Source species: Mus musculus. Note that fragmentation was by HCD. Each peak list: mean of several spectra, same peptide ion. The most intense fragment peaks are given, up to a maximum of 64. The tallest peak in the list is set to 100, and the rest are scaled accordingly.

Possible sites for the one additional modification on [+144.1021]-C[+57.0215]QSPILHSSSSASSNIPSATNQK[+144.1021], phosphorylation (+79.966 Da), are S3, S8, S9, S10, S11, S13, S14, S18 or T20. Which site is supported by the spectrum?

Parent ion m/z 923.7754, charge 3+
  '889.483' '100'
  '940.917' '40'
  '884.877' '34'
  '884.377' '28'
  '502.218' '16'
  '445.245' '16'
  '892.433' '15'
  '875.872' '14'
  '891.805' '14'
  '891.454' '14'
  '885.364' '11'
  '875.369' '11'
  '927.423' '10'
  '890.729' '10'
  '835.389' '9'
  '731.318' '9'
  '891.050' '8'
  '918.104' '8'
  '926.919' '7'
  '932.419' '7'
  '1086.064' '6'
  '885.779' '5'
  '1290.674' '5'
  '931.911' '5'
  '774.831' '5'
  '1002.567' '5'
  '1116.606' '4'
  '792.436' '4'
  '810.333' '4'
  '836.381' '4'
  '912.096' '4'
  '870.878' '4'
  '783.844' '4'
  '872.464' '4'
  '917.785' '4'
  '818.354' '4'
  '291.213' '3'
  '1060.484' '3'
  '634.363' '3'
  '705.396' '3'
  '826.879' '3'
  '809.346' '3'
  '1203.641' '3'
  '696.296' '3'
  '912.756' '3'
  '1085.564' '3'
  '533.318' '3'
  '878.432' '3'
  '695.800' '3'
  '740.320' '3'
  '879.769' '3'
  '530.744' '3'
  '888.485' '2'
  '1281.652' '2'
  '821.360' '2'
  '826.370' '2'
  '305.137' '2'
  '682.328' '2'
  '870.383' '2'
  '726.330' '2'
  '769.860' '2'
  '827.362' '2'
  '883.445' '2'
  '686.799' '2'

It is on S3, making the peptide [+144.1021]-C[+57.0215]QS[+79.9663]PILHSSSSASSNIPSATNQK[+144.1021]. b5 at 810.333, b7 at 1060.484 and y20^2+ at 1085.564: consistent with S3, not with S8. A fit to b5 at 810.333, b7 at 1060.484 and y20^2+ at 1085.564 is obtained with S3 and not with S9. There is a fit between b5 at 810.333, b7 at 1060.484 and y20^2+ at 1085.564 and S3, and none between b5 at 810.333, b7 at 1060.484 and y20^2+ at 1085.564 and S10.

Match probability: 99%
Fragment ions:
y1: 291.213
y3: 533.318
y4: 634.363
y5: 705.396
y6: 792.436
y7: 889.483
y7^2+: 445.245
y8: 1002.567
y9: 1116.606
y10: 1203.641
y11: 1290.674
y20^2+: 1085.564
b1: 305.137
b5: 810.333
b7: 1060.484
b7^2+: 530.744
b12^2+: 740.320
b13^2+: 783.844
b14^2+: 827.362
b15^2+: 884.377
b16^2+: 940.917
y7-17: 872.464
b3-98: 502.218
b11-18^2+: 695.800
b11-17^2+: 696.296
b12-18^2+: 731.318
b13-18^2+: 774.831
b14-18^2+: 818.354
b15-98^2+: 835.389
b15-18^2+: 875.369
b15-17^2+: 875.872
b16-18^2+: 931.911
b16-17^2+: 932.419
parent-18^3+: 917.785
parent-17^3+: 918.104
b15^2+ 13C: 884.877
b15^2+ 13C2: 885.364
y20^2+ 13C: 1086.064